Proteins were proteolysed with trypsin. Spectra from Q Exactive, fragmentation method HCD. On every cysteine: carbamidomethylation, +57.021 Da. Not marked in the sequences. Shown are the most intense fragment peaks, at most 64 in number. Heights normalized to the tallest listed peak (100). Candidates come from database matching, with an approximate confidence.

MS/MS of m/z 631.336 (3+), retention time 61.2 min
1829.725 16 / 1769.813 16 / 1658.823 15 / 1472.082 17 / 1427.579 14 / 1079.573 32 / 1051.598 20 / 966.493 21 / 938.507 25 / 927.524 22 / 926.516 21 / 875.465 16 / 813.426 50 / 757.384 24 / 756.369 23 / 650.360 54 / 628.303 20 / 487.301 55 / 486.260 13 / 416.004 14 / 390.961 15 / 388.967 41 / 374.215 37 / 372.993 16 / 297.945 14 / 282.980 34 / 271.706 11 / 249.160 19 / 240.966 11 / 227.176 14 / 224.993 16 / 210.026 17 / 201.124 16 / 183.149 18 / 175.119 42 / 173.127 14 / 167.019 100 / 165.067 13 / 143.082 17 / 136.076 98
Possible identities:
* AAEAERQPLLYYLGAAR: 0.99
Formula: C85H134N24O25; Intensity explained: 52%; Bond coverage: 9 of 16; Measured neutral mass: 1890.986 Da; Order not fixed by the main ion series: E3-R6, P8-L9, G14-A16
Labelled peaks:
ion	m/z
immonium Y	136.076
b2	143.082
y1	175.119
LL internal	227.176
y4	374.215
y5	487.301
b6	628.303
y6	650.360
b7	756.369
y7	813.426
y15^2+	875.465
y8	926.516
y8 isotope	927.524
a9	938.507
b9	966.493
b10	1079.573